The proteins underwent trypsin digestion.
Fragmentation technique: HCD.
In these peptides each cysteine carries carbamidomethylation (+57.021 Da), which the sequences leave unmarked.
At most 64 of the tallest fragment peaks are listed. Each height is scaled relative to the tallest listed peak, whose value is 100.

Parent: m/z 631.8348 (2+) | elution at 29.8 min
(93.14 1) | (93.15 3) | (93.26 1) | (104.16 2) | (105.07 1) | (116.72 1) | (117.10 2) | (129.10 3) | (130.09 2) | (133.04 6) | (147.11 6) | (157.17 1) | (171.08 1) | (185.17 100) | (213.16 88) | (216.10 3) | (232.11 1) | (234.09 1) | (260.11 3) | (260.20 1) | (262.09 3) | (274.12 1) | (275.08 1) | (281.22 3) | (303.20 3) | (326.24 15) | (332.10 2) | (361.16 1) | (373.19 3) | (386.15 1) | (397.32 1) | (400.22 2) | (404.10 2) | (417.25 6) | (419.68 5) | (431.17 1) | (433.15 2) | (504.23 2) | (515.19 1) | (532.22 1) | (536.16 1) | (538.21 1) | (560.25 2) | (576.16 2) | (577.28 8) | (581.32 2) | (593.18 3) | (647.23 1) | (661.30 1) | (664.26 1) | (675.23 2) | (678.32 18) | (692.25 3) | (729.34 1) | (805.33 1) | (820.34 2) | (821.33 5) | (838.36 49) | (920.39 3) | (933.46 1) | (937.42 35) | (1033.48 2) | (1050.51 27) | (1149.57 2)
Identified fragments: y1 (147.11), y3 (303.20), y4 (417.25), y5 (577.28), y6 (678.32), y7 (838.36), y7++ (419.68), y8 (937.42), y9 (1050.51), y10 (1149.57), b2 (213.16), b3 (326.24), y1-H2O (129.10), y1-NH3 (130.09), y4-NH3 (400.22), y5-NH3 (560.25), y6-NH3 (661.30), y7-H2O (820.34), y7-NH3 (821.33), y8-NH3 (920.39), y9-NH3 (1033.48), a2 (185.17), int. VC-CO (232.11), int. CT-CO (234.09), int. VC (260.11), int. CT (262.09), int. CN (275.08), int. CNG (332.10), int. IVC (373.19), int. CNGV (431.17), int. TCNG (433.15), int. CTCN (536.16), imm(C(cam)) (133.04)
Leading candidate: LVIVCTCNGVK
Reliability: 99%
Chemical formula: C53H95N15O16S2 | Calculated mass: 1261.6523 Da | Mass error: +2.2 ppm | Matched intensity: 89% | Bonds covered: 9 of 10 | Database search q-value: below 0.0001 | Measured neutral mass: 1261.655 Da | Order taken from the database: G9-V10